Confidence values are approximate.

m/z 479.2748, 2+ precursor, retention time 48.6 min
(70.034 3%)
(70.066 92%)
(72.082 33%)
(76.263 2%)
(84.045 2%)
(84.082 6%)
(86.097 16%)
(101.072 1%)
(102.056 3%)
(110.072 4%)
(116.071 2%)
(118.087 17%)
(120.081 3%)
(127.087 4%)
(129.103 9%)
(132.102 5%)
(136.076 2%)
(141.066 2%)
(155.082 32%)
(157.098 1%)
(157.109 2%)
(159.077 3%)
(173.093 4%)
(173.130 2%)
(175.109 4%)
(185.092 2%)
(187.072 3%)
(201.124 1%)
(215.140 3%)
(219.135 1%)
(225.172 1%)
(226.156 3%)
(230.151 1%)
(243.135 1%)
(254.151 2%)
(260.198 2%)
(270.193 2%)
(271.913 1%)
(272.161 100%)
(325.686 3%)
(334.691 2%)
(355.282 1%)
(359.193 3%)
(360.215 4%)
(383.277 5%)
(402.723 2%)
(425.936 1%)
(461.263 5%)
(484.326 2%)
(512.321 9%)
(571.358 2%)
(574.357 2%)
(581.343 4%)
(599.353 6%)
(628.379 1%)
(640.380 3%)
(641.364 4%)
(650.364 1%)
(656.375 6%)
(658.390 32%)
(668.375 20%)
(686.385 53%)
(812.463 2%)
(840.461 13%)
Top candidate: RILESSPGV
Estimated probability: 99%
Mods: none
Error: +6.2 ppm
Share of listed intensity explained: 83%
Bond coverage: 7 of 8
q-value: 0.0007
From protein: Tubulin polyglutamylase complex subunit 2 (TPGS2, Q68CL5)
Residues: 26-34
Protein's organism: Homo sapiens
Order not fixed by the main ion series: R1-I2
Marked peaks: 118.087: y(1), 175.109: y(2), 272.161: y(3), 359.193: y(4), 270.193: b(2), 383.277: b(3), 512.321: b(4), 599.353: b(5), 686.385: b(6), 840.461: b(8), 157.098: y(2)-H2O, 254.151: y(3)-H2O, 581.343: b(5)-H2O, 668.375: b(6)-H2O, 334.691: b(6)-H2O^2+, 355.282: a(3), 484.326: a(4), 571.358: a(5), 658.390: a(6), 812.463: a(8), 127.087: internal-PG-CO, 155.082: internal-PG, 185.092: internal-SP, 215.140: internal-LE-CO, 243.135: internal-LE, 70.066: Imm-P, 72.082: Imm-V, 84.045: Imm-E-H2O, 86.097: Imm-L/I, 102.056: Imm-E

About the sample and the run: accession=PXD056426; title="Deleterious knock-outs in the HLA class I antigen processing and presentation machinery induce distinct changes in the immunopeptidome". Sample organism: Homo sapiens. Conditions of this sample: strain: HAP1; material: cultured cells; extract: HLA class I immunopeptides (W6/32 immunoprecipitation). Undigested sample; no protease applied. For these measurements the instrument was Q Exactive HF and fragmentation was done by HCD.